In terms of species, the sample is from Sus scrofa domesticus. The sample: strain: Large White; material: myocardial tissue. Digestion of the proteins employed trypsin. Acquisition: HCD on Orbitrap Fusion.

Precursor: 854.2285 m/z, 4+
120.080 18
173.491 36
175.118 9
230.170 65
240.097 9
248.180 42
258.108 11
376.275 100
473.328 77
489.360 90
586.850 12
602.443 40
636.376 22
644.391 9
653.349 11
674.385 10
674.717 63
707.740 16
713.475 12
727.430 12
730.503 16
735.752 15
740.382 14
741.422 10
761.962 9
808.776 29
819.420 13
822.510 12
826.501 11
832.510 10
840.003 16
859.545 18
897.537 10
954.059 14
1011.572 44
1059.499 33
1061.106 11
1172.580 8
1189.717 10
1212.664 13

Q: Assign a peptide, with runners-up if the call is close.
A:
1. [TMT6plex]-EK[TMT6plex]SEFK[TMT6plex]LELDDVTSN[Deamidated]MEQIIK[TMT6plex] | 90%
2. [TMT6plex]-EK[TMT6plex]SEFK[TMT6plex]LELDDVTSNMEQIIK[TMT6plex] selected as M+1 | 5%
The 1 Da shift has two readings: isotope or deamidation.

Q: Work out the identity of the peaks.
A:
376.275,y1
489.360,y2
602.443,y3
730.503,y4
859.545,y5
840.003,b8++
954.059,b10++
636.376,b10+++
1011.572,b11++
674.717,b11+++
1061.106,b12++
707.740,b12+++
741.422,b13+++
1212.664,b15++
808.776,b15+++
713.475,y4-NH3
240.097,int(EQ-H2O)
258.108,int(EQ)
120.080,imm. F
230.170,whole tag

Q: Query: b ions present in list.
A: b8, b10, b11, b12, b13 and b15.

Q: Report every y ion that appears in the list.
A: y1, y2, y3, y4 and y5.

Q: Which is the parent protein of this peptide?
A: Myosin-7 (MYH7, P79293), residues 1220 to 1240; it is shared, with other genes numbering 17.

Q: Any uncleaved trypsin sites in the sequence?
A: After K2 and K6; 2 in total.